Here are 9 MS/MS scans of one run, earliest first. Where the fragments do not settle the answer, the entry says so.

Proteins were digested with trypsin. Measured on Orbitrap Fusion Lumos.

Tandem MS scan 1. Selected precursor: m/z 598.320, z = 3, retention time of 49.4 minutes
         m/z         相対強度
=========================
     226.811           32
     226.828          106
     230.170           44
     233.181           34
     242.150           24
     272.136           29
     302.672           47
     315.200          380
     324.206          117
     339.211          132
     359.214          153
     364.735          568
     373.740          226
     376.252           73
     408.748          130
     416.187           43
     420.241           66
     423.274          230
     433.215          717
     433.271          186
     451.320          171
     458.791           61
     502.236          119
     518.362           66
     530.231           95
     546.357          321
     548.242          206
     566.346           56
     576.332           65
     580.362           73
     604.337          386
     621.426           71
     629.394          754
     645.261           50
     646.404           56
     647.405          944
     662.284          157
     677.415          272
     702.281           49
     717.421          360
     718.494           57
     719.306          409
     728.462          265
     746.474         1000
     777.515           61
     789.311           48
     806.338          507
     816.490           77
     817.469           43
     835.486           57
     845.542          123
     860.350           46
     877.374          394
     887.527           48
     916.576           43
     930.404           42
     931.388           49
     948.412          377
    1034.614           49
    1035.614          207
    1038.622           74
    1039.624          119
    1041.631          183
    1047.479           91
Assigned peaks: 433.215 is y4; 548.242 is y5 +N(+0.98); 662.284 is y6 +N; 719.306 is y7 +G; 806.338 is y8 +S; 877.374 is y9 +A; 948.412 is y10 +A; 1047.479 is y11 +V; 376.252 is b1 +(+304.21)-A; 433.271 is b2 +G; 546.357 is b3 +I; 647.405 is b4 +T; 746.474 is b5 +V; 845.542 is b6 +V; 916.576 is b7 +A; 272.136 is y2-17; 416.187 is y4-17; 530.231 is y5-18; 645.261 is y6-17; 702.281 is y7-17; 789.311 is y8-17; 860.350 is y9-17; 930.404 is y10-18; 931.388 is y10-17; 629.394 is b4-18; 728.462 is b5-18; 518.362 is a3; 242.150 is int VAA
Proposed sequence: (+304.21)-AGITVVAASGNN(+0.98)GSNR (prob. 99%)
PTMs: a TMTpro tag on the N-terminus and deamidation on N12; Matched intensity: 59%

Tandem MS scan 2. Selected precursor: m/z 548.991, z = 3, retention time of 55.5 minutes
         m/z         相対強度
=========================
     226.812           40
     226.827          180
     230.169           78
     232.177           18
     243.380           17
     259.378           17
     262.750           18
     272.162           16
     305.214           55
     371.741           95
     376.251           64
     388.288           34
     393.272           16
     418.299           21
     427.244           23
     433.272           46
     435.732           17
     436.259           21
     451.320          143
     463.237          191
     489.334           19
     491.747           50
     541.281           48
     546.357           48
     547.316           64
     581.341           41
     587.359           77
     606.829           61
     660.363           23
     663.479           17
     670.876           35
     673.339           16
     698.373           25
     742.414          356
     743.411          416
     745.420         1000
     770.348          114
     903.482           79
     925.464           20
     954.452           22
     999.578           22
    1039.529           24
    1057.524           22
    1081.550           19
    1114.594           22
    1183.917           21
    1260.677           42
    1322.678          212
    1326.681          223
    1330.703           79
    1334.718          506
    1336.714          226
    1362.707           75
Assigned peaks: 451.320 is y1 +K(+304.21); 663.479 is y3 +VI; 999.578 is y7; 376.251 is b1 +(+304.21)-A; 433.272 is b2 +G; 547.316 is b3 +N; 925.464 is b7; 1081.550 is b9 +GV; 305.214 is cleaved tag
Proposed sequence: (+304.21)-AGNVAADGVIK(+304.21), carrying a sodium ion in place of a proton (+21.982 Da) at an undetermined site (prob. 40%); or another sequence or form (prob. 60%)

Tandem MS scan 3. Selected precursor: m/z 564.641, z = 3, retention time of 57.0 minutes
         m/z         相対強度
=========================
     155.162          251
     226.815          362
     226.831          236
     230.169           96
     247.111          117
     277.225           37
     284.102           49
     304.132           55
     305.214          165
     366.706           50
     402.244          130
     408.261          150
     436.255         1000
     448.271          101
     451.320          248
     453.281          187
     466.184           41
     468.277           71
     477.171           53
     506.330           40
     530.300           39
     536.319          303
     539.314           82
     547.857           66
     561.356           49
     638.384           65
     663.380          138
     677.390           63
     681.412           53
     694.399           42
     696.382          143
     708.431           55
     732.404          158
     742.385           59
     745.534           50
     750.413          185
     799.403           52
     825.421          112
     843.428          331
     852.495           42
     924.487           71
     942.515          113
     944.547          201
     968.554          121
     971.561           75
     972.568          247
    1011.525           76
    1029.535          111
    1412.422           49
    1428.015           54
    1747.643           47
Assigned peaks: 402.244 is y4; 530.300 is y5 +Q; 843.428 is y8 +ETT(-18.01); 942.515 is y9 +V; 1029.535 is y10 +S; 436.255 is b1 +(+304.21)-M; 663.380 is b3 +QV; 750.413 is b4 +S; 696.382 is y7-18; 825.421 is y8-18; 924.487 is y9-18; 1011.525 is y10-18; 732.404 is b4-18; 408.261 is a1; 536.319 is a2; 305.214 is cleaved tag
Proposed sequence: (+304.21)-MQVSVETT(-18.01)QGLGR (prob. 40%); or (+304.21)-MQVSVET(-18.01)TQGLGR (prob. 35%); or (+304.21)-MQVSVE(-18.01)TTQGLGR (prob. 15%)
The peaks do not settle the modification site.

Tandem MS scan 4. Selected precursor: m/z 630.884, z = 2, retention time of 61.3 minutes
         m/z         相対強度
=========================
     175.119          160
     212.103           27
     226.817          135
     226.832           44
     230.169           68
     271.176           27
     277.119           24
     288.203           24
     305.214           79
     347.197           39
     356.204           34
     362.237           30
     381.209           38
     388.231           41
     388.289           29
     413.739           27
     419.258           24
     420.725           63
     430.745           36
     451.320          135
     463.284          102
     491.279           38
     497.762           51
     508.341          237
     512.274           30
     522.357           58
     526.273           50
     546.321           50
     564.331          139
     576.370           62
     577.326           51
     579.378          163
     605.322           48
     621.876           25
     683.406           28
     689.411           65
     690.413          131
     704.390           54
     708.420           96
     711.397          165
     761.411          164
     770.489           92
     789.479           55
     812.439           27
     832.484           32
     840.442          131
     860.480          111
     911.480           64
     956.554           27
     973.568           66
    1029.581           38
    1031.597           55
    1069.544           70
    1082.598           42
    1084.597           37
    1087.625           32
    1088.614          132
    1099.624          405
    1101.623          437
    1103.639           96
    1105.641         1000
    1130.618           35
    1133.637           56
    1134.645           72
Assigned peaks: 175.119 is y1 +R; 288.203 is y2 +L; 770.489 is y7; 362.237 is b1 +(+304.21)-G; 491.279 is b2 +E; 605.322 is b3 +N; 704.390 is b4 +V; 761.411 is b5 +G; 860.480 is b6 +V; 973.568 is b7 +L; 271.176 is y2-17; 463.284 is a2; 577.326 is a3; 832.484 is a6; 621.876 is parent-18^2+; 305.214 is cleaved tag
Proposed sequence: (+304.21)-GENVGVLLR (prob. 99%)
PTMs: a TMTpro tag on the N-terminus; Matched intensity: 18%

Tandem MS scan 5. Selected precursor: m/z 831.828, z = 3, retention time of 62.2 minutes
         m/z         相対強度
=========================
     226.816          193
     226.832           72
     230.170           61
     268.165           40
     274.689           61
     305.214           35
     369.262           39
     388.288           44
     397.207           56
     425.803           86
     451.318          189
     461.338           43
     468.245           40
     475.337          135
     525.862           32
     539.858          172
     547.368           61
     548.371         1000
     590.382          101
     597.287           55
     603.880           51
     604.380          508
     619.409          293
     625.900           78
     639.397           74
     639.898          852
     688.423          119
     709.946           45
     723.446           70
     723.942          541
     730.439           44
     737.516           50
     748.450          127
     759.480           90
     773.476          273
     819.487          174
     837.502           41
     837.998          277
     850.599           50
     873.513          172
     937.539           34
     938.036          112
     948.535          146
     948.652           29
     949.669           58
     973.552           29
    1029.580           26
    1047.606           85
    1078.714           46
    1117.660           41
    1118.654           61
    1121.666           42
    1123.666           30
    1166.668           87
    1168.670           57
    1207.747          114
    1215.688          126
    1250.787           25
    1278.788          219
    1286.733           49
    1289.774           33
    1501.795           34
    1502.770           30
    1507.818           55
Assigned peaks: 451.318 is y1 +K(+304.21); 548.371 is y2 +P; 274.689 is y2^2+; 619.409 is y3 +A; 748.450 is y4 +E; 819.487 is y5 +A; 948.535 is y6 +E; 1047.606 is y7 +V; 1215.688 is y9 +PA; 1286.733 is y10 +A; 737.516 is b1 +(+304.21)-K(+304.21); 369.262 is b1^2+; 850.599 is b2 +L; 425.803 is b2^2+; 949.669 is b3 +V; 475.337 is b3^2+; 1078.714 is b4 +E; 539.858 is b4^2+; 1207.747 is b5 +E; 604.380 is b5^2+; 1278.788 is b6 +A; 639.898 is b6^2+; 688.423 is b7^2+ +P; 723.942 is b8^2+ +A; 773.476 is b9^2+ +V; 837.998 is b10^2+ +E; 873.513 is b11^2+ +A; 938.036 is b12^2+ +E; 973.552 is b13^2+ +A; 730.439 is y4-18; 1029.580 is y7-18; 1250.787 is a6; 268.165 is int PAV; 397.207 is int PAVE; 468.245 is int PAVEA; 597.287 is int PAVEAE; 305.214 is cleaved tag
Proposed sequence: (+304.21)-K(+304.21)LVEEAPAVEAEAPK(+304.21) (prob. 99%)
PTMs: a TMTpro tag on the N-terminus, a TMTpro tag on K1 and a TMTpro tag on K15; Matched intensity: 80%

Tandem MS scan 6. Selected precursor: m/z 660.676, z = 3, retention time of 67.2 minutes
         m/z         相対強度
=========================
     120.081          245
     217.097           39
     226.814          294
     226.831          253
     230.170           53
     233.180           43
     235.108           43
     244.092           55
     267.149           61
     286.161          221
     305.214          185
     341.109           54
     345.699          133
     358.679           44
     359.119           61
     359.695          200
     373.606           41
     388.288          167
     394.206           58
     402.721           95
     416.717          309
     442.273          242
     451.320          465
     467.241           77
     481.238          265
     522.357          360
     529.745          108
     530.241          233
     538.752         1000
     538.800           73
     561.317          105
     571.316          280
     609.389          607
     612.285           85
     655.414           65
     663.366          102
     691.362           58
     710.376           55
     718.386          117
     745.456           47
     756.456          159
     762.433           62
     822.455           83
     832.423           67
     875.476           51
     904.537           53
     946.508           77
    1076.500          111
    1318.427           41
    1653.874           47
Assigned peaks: 451.320 is y1 +K(+304.21); 522.357 is y2 +A; 609.389 is y3 +S; 756.456 is y4 +F; 442.273 is b1 +(+304.21)-H; 571.316 is b2 +E; 286.161 is b2^2+; 718.386 is b3 +F; 359.695 is b3^2+; 832.423 is b4 +N; 416.717 is b4^2+; 481.238 is b5^2+ +E; 1076.500 is b6 +D; 538.752 is b6^2+; 612.285 is b7^2+ +F; 529.745 is b6-18^2+; 530.241 is b6-17^2+; 217.097 is int FS-18; 235.108 is int FS; 244.092 is int NE; 341.109 is int NED-18; 359.119 is int NED; 120.081 is immonium F; 305.214 is cleaved tag
Proposed sequence: (+304.21)-HEFNEDFFSAK(+304.21) picked at isotope +1 (prob. 99%)
PTMs: a TMTpro tag on the N-terminus and a TMTpro tag on K11; Matched intensity: 71%

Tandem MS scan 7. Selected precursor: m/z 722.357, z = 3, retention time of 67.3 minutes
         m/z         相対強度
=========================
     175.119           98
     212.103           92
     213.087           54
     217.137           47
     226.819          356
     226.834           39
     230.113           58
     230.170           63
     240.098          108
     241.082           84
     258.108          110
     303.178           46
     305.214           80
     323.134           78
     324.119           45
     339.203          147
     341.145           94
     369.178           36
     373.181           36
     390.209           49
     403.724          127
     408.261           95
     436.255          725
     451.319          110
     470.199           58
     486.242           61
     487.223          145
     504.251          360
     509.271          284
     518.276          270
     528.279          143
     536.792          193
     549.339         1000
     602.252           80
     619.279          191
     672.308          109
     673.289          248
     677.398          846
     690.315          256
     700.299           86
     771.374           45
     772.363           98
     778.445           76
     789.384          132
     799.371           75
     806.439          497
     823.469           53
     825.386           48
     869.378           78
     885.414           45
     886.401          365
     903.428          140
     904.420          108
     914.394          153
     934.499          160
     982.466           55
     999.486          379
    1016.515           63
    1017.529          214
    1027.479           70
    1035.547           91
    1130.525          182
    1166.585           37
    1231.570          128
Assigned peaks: 175.119 is y1 +R; 303.178 is y3 +GA; 390.209 is y4 +S; 504.251 is y5 +N; 619.279 is y6 +D; 690.315 is y7 +A; 789.384 is y8 +V; 886.401 is y9 +N(-17.03); 999.486 is y10 +L; 1130.525 is y11 +M; 1231.570 is y12 +T; 436.255 is b1 +(+304.21)-M; 549.339 is b2 +I; 677.398 is b3 +Q; 806.439 is b4 +E; 934.499 is b5 +Q; 1035.547 is b6 +T; 1166.585 is b7 +M; 373.181 is y4-17; 486.242 is y5-18; 487.223 is y5-17; 602.252 is y6-17; 672.308 is y7-18; 673.289 is y7-17; 771.374 is y8-18; 772.363 is y8-17; 869.378 is y9-17; 982.466 is y10-17; 1017.529 is b6-18; 408.261 is a1; 778.445 is a4; 212.103 is int QT-18; 230.113 is int QT; 240.098 is int QE-18; 258.108 is int QE; 305.214 is cleaved tag
Proposed sequence: (+304.21)-MIQEQTMLN(-17.03)VADNSGAR (prob. 75%); or another sequence or form (prob. 25%)

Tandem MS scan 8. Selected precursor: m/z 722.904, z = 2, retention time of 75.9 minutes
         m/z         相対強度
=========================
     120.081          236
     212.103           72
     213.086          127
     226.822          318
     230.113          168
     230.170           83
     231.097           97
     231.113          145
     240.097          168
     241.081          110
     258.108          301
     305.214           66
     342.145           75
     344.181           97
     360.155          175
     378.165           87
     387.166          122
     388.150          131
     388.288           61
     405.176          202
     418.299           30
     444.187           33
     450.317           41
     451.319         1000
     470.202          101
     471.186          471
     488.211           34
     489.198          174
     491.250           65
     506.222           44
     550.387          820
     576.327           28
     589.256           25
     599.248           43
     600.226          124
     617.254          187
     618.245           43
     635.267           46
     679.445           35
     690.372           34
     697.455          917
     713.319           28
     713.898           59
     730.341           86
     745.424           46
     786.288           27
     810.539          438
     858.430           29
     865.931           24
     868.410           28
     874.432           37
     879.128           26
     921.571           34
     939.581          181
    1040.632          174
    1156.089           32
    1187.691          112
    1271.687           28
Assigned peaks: 451.319 is y1 +K(+304.21); 550.387 is y2 +V; 697.455 is y3 +F; 810.539 is y4 +L; 939.581 is y5 +E; 1040.632 is y6 +T; 1187.691 is y7 +F; 258.108 is b2 +QE; 405.176 is b3 +F; 506.222 is b4 +T; 635.267 is b5 +E; 679.445 is y3-18; 921.571 is y5-18; 240.097 is b2-18; 241.081 is b2-17; 387.166 is b3-18; 388.150 is b3-17; 488.211 is b4-18; 489.198 is b4-17; 617.254 is b5-18; 618.245 is b5-17; 730.341 is b6-18; 230.113 is a2; 713.898 is parent-18^2+; 213.086 is int TE-18; 231.097 is int TE; 344.181 is int TEL; 360.155 is int EFT-18; 378.165 is int EFT; 491.250 is int FTEL; 120.081 is immonium F; 305.214 is cleaved tag
Proposed sequence: QEFTELFVK(+304.21) (prob. 99%)
PTMs: a TMTpro tag on K9; Matched intensity: 77%

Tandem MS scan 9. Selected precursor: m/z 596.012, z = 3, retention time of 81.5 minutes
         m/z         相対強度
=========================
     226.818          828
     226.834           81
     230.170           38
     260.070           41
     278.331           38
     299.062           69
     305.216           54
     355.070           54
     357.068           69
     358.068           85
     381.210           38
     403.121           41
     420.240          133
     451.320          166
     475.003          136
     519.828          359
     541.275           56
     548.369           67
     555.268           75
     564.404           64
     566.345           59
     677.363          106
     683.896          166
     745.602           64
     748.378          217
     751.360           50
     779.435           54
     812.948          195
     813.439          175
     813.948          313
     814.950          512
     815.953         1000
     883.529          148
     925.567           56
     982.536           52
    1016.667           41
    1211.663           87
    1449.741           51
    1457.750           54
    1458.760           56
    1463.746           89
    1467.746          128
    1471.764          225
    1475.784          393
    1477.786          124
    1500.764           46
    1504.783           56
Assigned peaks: 451.320 is y1 +K(+304.21); 564.404 is y2 +L; 925.567 is y5 +PE(+21.98)L; 519.828 is y6^2+ +L; 683.896 is y9^2+ +VND; 420.240 is b1 +(+304.21)-D; 748.378 is b4 +VND; 305.216 is cleaved tag
Proposed sequence: (+304.21)-DVNDLPELLK(+304.21) with a sodium ion in place of a proton (+21.982 Da); the site is not settled (prob. 90%)